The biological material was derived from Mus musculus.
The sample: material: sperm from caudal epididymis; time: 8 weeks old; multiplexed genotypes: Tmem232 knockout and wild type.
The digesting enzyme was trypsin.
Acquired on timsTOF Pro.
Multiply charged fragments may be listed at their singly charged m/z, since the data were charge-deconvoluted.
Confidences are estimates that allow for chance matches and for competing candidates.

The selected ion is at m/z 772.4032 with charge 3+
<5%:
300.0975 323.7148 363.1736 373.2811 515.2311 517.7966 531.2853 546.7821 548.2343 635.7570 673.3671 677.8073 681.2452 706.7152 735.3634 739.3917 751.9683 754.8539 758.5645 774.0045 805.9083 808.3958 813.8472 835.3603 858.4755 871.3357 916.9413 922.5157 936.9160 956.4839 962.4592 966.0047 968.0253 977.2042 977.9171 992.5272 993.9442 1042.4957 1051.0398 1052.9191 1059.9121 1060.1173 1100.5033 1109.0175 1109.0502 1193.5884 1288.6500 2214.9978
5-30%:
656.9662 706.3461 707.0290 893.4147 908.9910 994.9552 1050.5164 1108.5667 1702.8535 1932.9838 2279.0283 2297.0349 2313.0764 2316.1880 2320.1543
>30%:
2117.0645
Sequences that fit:
1) VVWDLDRPLETDC[Carbamidomethyl]TLELLK (90%)
Elemental formula: C103H167N25O33S | Monoisotopic mass: 2314.1879 Da | Precursor error: -0.0 ppm | Explained intensity: 36% | Bonds covered: 6 of 18 | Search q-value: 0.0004 | Protein: Threonine--tRNA ligase 1, cytoplasmic (Tars1, Q9D0R2) | Location: 124-142 | Precursor neutral mass: 2314.188 Da
Identified fragments: y3 (373.2811), y9++ (546.7821), y7-H2O (858.4755), y16++ (966.0047), y17-NH3++ (1050.5164), y18++ (1108.5667), y14 (1702.8535), y17 (2117.0645)